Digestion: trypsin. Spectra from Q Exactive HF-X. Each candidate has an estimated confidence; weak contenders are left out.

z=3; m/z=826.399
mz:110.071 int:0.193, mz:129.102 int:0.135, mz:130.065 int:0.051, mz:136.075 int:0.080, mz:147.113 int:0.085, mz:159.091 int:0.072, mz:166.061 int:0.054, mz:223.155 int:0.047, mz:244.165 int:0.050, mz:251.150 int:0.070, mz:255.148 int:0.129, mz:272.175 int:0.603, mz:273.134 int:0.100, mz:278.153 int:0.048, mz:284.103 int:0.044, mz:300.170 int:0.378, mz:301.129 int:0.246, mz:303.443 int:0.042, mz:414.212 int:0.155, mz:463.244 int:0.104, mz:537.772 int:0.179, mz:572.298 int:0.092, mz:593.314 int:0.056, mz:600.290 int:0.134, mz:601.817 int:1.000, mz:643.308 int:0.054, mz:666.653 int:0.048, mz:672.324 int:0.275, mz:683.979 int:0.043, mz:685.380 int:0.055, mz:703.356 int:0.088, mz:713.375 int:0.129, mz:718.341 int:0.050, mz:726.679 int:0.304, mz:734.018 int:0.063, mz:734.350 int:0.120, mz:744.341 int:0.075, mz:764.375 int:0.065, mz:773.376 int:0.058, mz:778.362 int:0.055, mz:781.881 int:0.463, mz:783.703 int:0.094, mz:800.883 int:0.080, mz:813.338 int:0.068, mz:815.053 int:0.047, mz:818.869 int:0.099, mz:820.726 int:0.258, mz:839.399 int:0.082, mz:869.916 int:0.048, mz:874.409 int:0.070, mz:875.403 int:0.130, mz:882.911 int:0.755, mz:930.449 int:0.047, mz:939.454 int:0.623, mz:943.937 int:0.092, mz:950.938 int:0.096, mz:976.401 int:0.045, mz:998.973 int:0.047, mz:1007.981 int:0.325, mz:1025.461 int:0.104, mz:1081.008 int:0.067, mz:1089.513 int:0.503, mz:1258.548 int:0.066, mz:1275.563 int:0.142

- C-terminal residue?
  Lysine, K.

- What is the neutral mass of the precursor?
  That works out to 2476.175 Da: (m/z − 1.00728) × 3.

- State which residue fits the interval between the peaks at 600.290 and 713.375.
  Here the gap is 113.085, a match for leucine or isoleucine (L/I) with its residue mass of 113.084.

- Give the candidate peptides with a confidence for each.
  #1 WIYHLSDGSTDLRTEGRPDMK	99%

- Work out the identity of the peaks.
  imm(H) 110.071
y1-H2O 129.102
imm(Y) 136.075
y1 147.113
imm(W) 159.091
internal-HL-CO 223.155
internal-HL 251.150
a2 272.175
internal-YH-CO 273.134
y2 278.153
b2 300.170
internal-YH 301.129
internal-IYH 414.212
a4 572.298
b4 600.290
y10++ 601.817
y18+++ 672.324
a5 685.380
y6 703.356
b5 713.375
y19+++ 726.679
y20+++ 764.375
y14-NH3++ 773.376
y14++ 781.881
p-NH3+++ 820.726
y15++ 839.399
y16++ 882.911
y17-H2O++ 930.449
y17++ 939.454
y18-H2O++ 998.973
y18++ 1007.981
y19-NH3++ 1081.008
y19++ 1089.513
b11 1275.563